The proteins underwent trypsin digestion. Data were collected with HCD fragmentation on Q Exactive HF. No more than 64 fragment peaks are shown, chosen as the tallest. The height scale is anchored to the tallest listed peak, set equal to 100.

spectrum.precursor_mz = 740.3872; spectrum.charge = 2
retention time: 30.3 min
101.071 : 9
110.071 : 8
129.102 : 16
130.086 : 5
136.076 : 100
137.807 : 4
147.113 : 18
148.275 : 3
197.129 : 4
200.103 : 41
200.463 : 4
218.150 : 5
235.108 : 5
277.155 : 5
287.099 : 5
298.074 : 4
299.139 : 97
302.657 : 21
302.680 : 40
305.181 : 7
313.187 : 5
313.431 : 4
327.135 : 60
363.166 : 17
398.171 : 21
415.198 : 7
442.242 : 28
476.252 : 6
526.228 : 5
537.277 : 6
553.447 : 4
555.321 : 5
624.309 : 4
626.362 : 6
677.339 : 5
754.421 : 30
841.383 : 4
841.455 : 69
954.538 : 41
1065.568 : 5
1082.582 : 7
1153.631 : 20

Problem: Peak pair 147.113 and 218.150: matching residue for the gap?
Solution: The difference is 71.037, which corresponds to alanine (A), residue mass 71.037.

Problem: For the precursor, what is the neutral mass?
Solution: The neutral mass is 1478.760 Da, from (m/z − 1.00728) × 2.

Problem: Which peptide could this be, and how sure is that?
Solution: YYAQLSGAAIHSAK
Conf.: 99%

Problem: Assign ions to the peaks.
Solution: 136.08 = immonium Y | 299.14 = a2 | 841.46 = y9 | 327.14 = b2 | 954.54 = y10 | 200.10 = AQ internal | 754.42 = y8 | 442.24 = y4 | 398.17 = b3 | 1153.63 = y12 | 147.11 = y1 | 363.17 = YAQ internal | 129.10 = y1-H2O | 101.07 = immonium Q | 110.07 = immonium H | 305.18 = y3 | 626.36 = y6 | 476.25 = YAQL internal | 1065.57 = y11-NH3 | 526.23 = b4 | 555.32 = y5 | 235.11 = YA internal | 130.09 = y1-NH3 | 218.15 = y2 | 313.19 = AQL internal

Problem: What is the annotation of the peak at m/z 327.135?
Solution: m/z 327.135 represents b2, namely the first 2 residues (YY), charge 1+.

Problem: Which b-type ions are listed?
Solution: b2, b3 and b4.